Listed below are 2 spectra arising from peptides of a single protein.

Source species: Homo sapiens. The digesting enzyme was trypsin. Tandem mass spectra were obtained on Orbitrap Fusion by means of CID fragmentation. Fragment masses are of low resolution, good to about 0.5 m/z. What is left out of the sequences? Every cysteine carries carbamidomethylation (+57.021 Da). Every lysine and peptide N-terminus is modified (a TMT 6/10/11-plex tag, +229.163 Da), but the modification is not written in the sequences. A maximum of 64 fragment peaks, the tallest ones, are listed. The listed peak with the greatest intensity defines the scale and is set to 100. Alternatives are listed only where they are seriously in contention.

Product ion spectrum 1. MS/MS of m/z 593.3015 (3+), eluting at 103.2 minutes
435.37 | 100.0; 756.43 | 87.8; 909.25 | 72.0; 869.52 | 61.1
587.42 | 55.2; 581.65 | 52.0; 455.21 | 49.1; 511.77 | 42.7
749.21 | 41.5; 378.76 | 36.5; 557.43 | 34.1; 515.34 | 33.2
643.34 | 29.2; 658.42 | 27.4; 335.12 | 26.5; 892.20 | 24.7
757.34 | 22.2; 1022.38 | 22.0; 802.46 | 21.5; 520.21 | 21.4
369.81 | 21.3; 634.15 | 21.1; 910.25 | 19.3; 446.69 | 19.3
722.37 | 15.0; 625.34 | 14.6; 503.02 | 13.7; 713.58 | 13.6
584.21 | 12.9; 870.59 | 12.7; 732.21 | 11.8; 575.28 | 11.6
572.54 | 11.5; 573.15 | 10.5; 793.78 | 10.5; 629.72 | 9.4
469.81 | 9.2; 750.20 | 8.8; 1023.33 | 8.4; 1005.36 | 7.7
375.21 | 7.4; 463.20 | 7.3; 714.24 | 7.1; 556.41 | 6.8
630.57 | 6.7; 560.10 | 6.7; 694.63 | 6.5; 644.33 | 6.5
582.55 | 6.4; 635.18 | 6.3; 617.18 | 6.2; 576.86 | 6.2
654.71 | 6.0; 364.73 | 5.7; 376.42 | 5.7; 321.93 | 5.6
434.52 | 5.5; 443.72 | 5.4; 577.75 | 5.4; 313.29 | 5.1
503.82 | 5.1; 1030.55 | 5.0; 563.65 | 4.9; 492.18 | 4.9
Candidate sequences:
1. VLNSLLCDNGQCR, 0.99
Marked peaks:
435.37 | 100.0 b6(2+); 756.43 | 87.8 b5; 909.25 | 72.0 y7; 869.52 | 61.1 b6
587.42 | 55.2 prec-18(3+); 581.65 | 52.0 none; 455.21 | 49.1 y7(2+); 511.77 | 42.7 y8(2+)
749.21 | 41.5 y6; 378.76 | 36.5 none; 557.43 | 34.1 none; 515.34 | 33.2 b7(2+)
643.34 | 29.2 b4; 658.42 | 27.4 b10(2+); 335.12 | 26.5 y2; 892.20 | 24.7 none
757.34 | 22.2 b5+i; 1022.38 | 22.0 y8; 802.46 | 21.5 b12(2+); 520.21 | 21.4 y4
369.81 | 21.3 none; 634.15 | 21.1 y5; 910.25 | 19.3 y7+i; 446.69 | 19.3 none
722.37 | 15.0 b11(2+); 625.34 | 14.6 b4-18; 503.02 | 13.7 none; 713.58 | 13.6 b11-18(2+)
584.21 | 12.9 none; 870.59 | 12.7 b6+i; 732.21 | 11.8 y6-17; 575.28 | 11.6 none
572.54 | 11.5 none; 573.15 | 10.5 none; 793.78 | 10.5 none; 629.72 | 9.4 b9(2+)
469.81 | 9.2 none; 750.20 | 8.8 y6+i; 1023.33 | 8.4 y8+i; 1005.36 | 7.7 y8-17
375.21 | 7.4 y6(2+); 463.20 | 7.3 y3; 714.24 | 7.1 none; 556.41 | 6.8 b3
630.57 | 6.7 none; 560.10 | 6.7 none; 694.63 | 6.5 none; 644.33 | 6.5 b4+i
582.55 | 6.4 none; 635.18 | 6.3 y5+i; 617.18 | 6.2 y5-17; 576.86 | 6.2 none
654.71 | 6.0 none; 364.73 | 5.7 none; 376.42 | 5.7 none; 321.93 | 5.6 none
434.52 | 5.5 none; 443.72 | 5.4 none; 577.75 | 5.4 none; 313.29 | 5.1 none
503.82 | 5.1 none; 1030.55 | 5.0 none; 563.65 | 4.9 none; 492.18 | 4.9 none

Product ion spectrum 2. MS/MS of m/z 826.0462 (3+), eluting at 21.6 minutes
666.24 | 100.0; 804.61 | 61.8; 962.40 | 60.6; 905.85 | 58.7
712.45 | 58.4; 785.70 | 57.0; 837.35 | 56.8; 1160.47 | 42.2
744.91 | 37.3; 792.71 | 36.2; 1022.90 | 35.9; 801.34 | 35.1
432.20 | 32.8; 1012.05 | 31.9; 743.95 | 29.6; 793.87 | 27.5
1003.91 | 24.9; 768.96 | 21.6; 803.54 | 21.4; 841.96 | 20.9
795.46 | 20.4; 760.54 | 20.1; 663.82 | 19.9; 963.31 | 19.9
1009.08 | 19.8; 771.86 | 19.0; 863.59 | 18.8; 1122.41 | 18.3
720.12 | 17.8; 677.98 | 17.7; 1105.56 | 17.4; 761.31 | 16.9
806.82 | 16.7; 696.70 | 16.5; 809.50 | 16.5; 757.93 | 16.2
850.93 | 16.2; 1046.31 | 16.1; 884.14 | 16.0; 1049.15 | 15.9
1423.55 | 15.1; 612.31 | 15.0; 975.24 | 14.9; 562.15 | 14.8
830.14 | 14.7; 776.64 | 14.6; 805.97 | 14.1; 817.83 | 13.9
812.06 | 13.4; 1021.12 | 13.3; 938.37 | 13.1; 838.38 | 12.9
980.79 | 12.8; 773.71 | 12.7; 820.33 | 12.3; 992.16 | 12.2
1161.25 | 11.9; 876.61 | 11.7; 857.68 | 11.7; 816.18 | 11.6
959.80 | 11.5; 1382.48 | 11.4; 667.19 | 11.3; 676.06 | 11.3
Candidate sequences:
1. RAWGHPCEMCPAQPHPCR, 0.99
Marked peaks:
666.24 | 100.0 y5; 804.61 | 61.8 none; 962.40 | 60.6 y8; 905.85 | 58.7 b13(2+)
712.45 | 58.4 none; 785.70 | 57.0 none; 837.35 | 56.8 b5; 1160.47 | 42.2 none
744.91 | 37.3 none; 792.71 | 36.2 none; 1022.90 | 35.9 b15(2+); 801.34 | 35.1 none
432.20 | 32.8 y3; 1012.05 | 31.9 none; 743.95 | 29.6 none; 793.87 | 27.5 none
1003.91 | 24.9 none; 768.96 | 21.6 none; 803.54 | 21.4 none; 841.96 | 20.9 b12(2+)
795.46 | 20.4 none; 760.54 | 20.1 none; 663.82 | 19.9 none; 963.31 | 19.9 y8+i
1009.08 | 19.8 none; 771.86 | 19.0 y12(2+); 863.59 | 18.8 none; 1122.41 | 18.3 y9
720.12 | 17.8 none; 677.98 | 17.7 b9(2+); 1105.56 | 17.4 none; 761.31 | 16.9 none
806.82 | 16.7 b11(2+); 696.70 | 16.5 none; 809.50 | 16.5 none; 757.93 | 16.2 b10(2+)
850.93 | 16.2 none; 1046.31 | 16.1 y17(2+); 884.14 | 16.0 none; 1049.15 | 15.9 none
1423.55 | 15.1 none; 612.31 | 15.0 b8(2+) or y15(3+); 975.24 | 14.9 none; 562.15 | 14.8 none
830.14 | 14.7 none; 776.64 | 14.6 none; 805.97 | 14.1 none; 817.83 | 13.9 none
812.06 | 13.4 none; 1021.12 | 13.3 none; 938.37 | 13.1 none; 838.38 | 12.9 b5+i
980.79 | 12.8 none; 773.71 | 12.7 none; 820.33 | 12.3 none; 992.16 | 12.2 none
1161.25 | 11.9 none; 876.61 | 11.7 none; 857.68 | 11.7 none; 816.18 | 11.6 none
959.80 | 11.5 none; 1382.48 | 11.4 y11; 667.19 | 11.3 y5+i; 676.06 | 11.3 none

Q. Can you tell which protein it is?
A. Fibrillin-1 (FBN1, P35555).